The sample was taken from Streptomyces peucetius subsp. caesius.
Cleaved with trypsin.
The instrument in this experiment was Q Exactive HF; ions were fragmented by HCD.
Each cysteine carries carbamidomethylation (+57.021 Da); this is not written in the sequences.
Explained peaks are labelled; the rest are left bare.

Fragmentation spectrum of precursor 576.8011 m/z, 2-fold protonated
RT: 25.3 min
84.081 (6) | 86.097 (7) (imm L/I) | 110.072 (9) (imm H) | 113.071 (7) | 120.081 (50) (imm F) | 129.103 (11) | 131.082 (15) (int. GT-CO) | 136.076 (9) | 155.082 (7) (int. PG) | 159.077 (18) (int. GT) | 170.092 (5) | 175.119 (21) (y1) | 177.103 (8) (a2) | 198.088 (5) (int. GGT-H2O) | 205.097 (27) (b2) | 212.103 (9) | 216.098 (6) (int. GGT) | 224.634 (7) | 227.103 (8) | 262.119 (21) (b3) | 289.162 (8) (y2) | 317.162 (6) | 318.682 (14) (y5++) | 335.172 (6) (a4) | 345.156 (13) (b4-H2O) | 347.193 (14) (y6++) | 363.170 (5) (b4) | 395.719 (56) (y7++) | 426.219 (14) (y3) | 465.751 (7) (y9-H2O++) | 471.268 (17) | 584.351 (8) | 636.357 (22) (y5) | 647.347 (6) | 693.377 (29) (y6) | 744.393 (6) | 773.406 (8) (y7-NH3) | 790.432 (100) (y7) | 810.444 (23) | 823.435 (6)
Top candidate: FGGTPGPLHNR - 99%
Mods: none
Formula: C51H77N17O14
Mass error: +3.5 ppm
Intensity explained: 78%